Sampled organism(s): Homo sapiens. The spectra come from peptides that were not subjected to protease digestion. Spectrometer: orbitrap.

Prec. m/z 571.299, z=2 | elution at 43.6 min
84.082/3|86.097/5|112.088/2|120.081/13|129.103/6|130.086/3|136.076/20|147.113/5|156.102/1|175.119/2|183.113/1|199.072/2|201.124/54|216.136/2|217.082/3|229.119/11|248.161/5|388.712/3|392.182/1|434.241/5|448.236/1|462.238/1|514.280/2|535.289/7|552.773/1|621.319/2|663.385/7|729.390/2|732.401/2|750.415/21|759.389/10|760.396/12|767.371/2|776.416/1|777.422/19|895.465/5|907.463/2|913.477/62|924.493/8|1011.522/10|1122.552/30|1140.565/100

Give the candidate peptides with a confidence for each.
DIYSKTWTK [secure, 99%]

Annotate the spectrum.
84.082: imm(K-NH3), 86.097: imm(L/I), 129.103: y1-H2O, 130.086: y1-NH3, 136.076: imm(Y), 147.113: y1, 201.124: a2, 216.136: internal-SK, 229.119: b2, 248.161: y2, 392.182: b3, 434.241: y3, 448.236: y7-H2O++, 535.289: y4, 663.385: y5, 732.401: y6-H2O, 750.415: y6, 895.465: y7-H2O, 913.477: y7

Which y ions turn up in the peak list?
y1, y2, y3, y4, y5, y6 and y7.

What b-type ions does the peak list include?
b2 and b3.